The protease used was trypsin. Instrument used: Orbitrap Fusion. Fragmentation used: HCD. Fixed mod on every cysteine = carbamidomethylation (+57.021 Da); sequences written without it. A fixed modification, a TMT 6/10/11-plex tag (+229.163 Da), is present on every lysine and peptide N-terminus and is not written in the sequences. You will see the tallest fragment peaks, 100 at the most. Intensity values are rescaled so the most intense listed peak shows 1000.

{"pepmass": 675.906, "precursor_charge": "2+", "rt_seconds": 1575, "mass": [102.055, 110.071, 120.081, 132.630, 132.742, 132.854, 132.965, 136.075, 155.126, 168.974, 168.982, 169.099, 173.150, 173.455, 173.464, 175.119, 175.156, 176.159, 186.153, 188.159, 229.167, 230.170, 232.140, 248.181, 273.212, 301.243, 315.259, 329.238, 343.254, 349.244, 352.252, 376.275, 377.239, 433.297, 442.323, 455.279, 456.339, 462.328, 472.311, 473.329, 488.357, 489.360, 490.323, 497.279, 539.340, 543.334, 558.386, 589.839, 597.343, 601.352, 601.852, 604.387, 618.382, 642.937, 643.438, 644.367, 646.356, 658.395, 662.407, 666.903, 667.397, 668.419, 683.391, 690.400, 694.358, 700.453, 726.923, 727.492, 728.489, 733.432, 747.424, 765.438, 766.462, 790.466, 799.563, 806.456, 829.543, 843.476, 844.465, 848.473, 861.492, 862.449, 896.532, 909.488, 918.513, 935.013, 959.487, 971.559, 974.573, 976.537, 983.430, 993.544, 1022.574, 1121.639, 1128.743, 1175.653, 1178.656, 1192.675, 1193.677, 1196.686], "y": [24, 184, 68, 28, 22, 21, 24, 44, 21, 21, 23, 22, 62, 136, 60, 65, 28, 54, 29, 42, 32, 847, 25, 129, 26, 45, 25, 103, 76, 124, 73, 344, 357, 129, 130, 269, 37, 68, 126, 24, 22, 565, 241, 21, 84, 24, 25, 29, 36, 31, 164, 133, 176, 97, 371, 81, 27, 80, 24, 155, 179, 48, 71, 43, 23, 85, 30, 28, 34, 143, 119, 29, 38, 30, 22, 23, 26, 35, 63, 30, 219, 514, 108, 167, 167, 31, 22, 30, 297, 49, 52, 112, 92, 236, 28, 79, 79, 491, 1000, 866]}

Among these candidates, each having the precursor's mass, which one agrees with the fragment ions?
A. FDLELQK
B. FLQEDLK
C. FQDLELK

B, namely FLQEDLK. Counting the matched b and y ions gives 3 for A, 11 for B and 5 for C.

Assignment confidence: 99%
What each peak is:
102.055 imm. E
120.081 imm. F
230.170 tag ion
349.244 a(1)+
376.275 y(1)+
377.239 b(1)+
462.328 a(2)+
472.311 b(2)-H2O+
489.360 y(2)+
490.323 b(2)+
601.352 b(3)-NH3+
604.387 y(3)+
618.382 b(3)+
666.903 precursor-H2O++
667.397 precursor-NH3++
733.432 y(4)+
747.424 b(4)+
843.476 y(5)-H2O+
844.465 y(5)-NH3+
861.492 y(5)+
862.449 b(5)+
974.573 y(6)+